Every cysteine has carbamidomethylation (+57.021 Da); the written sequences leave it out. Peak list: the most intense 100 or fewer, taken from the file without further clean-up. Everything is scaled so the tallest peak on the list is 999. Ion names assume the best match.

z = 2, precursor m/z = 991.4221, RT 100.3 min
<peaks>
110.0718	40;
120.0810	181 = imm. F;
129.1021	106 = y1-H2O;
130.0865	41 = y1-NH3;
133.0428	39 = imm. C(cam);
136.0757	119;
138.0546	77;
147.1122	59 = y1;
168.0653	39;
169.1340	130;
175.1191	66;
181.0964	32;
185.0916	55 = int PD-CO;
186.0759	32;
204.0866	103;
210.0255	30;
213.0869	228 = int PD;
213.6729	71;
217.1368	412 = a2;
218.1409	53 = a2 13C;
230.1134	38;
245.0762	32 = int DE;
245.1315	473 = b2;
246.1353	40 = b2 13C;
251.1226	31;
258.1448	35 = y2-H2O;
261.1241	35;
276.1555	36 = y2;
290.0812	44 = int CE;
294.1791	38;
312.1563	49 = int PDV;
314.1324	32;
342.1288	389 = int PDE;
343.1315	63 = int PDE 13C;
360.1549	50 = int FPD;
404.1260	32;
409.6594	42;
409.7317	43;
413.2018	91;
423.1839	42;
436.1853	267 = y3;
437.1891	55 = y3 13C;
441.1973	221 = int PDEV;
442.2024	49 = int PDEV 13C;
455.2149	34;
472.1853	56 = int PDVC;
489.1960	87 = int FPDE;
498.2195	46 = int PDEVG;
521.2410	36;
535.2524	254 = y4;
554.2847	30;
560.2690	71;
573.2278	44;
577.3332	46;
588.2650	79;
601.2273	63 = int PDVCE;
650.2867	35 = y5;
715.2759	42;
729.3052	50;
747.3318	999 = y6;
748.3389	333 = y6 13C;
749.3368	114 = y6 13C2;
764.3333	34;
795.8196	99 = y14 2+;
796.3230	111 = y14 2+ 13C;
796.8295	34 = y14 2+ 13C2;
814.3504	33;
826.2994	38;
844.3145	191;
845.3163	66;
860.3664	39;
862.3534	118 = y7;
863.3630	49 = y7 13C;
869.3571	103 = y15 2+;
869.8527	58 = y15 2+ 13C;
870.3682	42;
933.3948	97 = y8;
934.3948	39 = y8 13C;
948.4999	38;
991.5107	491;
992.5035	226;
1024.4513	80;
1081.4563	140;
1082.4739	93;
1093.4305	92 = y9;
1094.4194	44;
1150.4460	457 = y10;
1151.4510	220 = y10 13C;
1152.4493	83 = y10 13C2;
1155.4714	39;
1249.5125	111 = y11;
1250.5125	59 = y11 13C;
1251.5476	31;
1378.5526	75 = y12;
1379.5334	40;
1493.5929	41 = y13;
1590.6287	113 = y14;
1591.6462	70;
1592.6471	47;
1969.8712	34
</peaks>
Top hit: IMFPDEVGCADPDVCEK [firm, 99%]
Calculated mass: 1980.8267 Da
Precursor mass error: +1.5 ppm
Share of listed intensity explained: 67%
Backbone bonds with an ion: 15 of 16
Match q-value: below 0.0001
From protein: Sodium/glucose cotransporter 4 (DPMN_014783, A0A9D4S500)
Location: 320-336
Residues the ladder does not order: I1-M2

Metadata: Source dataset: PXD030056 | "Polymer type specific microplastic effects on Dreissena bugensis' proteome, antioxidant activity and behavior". Organism of origin: Dreissena rostriformis bugensis. Digestion protease: trypsin. Mass spectrometer: Q Exactive HF-X.